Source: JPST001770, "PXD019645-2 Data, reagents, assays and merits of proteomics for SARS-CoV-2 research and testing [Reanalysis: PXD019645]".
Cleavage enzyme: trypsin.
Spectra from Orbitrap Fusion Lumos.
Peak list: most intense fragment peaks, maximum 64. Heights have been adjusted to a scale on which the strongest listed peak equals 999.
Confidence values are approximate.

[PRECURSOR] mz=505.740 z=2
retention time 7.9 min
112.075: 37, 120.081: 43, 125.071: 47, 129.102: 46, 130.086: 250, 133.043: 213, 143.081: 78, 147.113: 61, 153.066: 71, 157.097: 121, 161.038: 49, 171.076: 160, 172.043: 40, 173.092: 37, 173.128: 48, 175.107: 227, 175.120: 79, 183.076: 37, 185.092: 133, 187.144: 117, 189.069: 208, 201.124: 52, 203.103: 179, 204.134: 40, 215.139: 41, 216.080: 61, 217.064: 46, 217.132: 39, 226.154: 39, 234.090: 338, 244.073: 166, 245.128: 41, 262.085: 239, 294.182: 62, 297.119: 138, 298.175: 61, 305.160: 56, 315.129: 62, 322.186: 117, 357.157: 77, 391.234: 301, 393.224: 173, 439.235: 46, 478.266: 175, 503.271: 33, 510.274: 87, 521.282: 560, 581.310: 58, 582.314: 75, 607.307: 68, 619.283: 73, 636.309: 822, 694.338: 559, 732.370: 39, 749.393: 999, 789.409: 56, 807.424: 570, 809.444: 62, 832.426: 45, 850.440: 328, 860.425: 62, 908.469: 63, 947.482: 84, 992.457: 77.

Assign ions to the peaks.
175.120: y1 +R
322.186: y2 +F
393.224: y3 +A
521.282: y4 +Q
636.309: y5 +D
749.393: y6 +L
850.440: y7 +T
262.085: b2 +C(cam)T
305.160: y2-NH3
503.271: y4-H2O
619.283: y5-NH3
732.370: y6-NH3
832.426: y7-H2O
244.073: b2-H2O
357.157: b3-H2O
133.043: a1
234.090: a2
187.144: int TL-CO
215.139: int TL
315.129: int DQA
120.081: imm F

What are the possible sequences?
C(cam)TLDQAFR (near certain, 99%)

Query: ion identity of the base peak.
The ion y6 accounts for m/z 749.393: the last 6 residues (LDQAFR), charge 1+.

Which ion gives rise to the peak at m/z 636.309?
The m/z 636.309 peak is y5, meaning the last 5 residues (DQAFR), charge 1+.